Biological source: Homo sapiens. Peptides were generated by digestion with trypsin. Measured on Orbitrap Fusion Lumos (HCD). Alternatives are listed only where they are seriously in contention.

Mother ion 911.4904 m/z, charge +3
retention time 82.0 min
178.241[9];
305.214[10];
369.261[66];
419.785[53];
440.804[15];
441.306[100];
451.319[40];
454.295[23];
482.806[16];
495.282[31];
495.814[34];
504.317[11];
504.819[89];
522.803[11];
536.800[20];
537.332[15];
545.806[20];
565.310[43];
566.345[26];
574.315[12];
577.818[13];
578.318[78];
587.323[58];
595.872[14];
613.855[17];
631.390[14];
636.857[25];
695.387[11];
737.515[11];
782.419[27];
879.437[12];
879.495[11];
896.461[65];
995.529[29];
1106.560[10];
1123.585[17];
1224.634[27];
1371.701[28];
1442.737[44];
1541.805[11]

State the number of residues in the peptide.
16 amino acid residues.

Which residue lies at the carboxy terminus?
K (lysine).

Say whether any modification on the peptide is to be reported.
Yes, the following: a TMTpro tag on the N-terminus, a TMTpro tag on K1, trioxidation on C3 and a TMTpro tag on K16.

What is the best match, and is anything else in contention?
(tmtpro)-K(tmtpro)TC(triox)TTVAFTQVNSEDK(tmtpro) - very likely

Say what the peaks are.
mz,ion
451.319,y1
566.345,y2
695.387,y3
782.419,y4
896.461,y5
995.529,y6
1123.585,y7
1224.634,y8
1371.701,y9
1442.737,y10
1541.805,y11
737.515,b1
369.261,b1(2+)
419.785,b2(2+)
495.282,b3(2+)
545.806,b4(2+)
879.437,y5-NH3
1106.560,y7-NH3
536.800,b4-H2O(2+)
587.323,b5-H2O(2+)
636.857,b6-H2O(2+)
305.214,intact tag

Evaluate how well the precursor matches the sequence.
Calculated m/z: 911.4913; error: -1.0 ppm.